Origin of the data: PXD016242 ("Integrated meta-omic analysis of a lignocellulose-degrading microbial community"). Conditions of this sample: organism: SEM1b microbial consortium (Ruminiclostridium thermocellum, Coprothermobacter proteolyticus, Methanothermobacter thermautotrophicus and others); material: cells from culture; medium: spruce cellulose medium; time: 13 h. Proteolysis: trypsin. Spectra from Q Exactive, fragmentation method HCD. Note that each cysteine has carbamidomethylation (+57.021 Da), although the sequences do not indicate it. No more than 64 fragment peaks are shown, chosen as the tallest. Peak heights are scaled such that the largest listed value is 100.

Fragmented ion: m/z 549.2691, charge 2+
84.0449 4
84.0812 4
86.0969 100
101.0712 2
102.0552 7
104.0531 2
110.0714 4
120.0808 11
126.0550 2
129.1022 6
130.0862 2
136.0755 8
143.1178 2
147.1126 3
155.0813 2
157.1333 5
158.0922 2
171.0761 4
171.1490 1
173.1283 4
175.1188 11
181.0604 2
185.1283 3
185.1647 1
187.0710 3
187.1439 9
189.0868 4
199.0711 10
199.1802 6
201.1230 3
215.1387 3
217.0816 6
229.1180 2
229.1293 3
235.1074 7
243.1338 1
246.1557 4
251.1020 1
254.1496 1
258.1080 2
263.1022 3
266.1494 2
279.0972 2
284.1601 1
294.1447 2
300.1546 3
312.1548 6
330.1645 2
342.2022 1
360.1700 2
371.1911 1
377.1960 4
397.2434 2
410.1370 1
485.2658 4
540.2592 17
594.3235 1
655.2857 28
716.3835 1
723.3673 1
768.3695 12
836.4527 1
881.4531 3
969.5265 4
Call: ESLIDYMAR [0.99]
Mods: none | Elemental formula: C47H76N12O16S | Precursor mass error: +1.2 ppm | Share of listed intensity explained: 68% | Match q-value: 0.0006 | Protein match: signal-recognition-particle GTPase (COPRO5265_0698, B5Y8E9) | Measured neutral mass: 1096.524 Da | Residues whose order the peaks leave open: E1-S2
Fragment assignments: 84.0449 (imm(E-H2O)), 86.0969 (imm(L/I)), 102.0552 (a1+), 104.0531 (imm(M)), 136.0755 (imm(Y)), 158.0922 (y1-NH3+), 173.1283 (int(SL-CO)), 175.1188 (y1+), 189.0868 (a2+), 199.0711 (b2-H2O+), 201.1230 (int(SL)), 217.0816 (b2+), 229.1180 (int(ID)), 229.1293 (y2-NH3+), 246.1557 (y2+), 251.1020 (int(DY-CO)), 279.0972 (int(DY)), 312.1548 (b3-H2O+), 330.1645 (b3+), 342.2022 (int(LID)), 360.1700 (y3-NH3+), 377.1960 (y3+), 410.1370 (int(DYM)), 540.2592 (y4+), 655.2857 (y5+), 768.3695 (y6+), 881.4531 (y7+)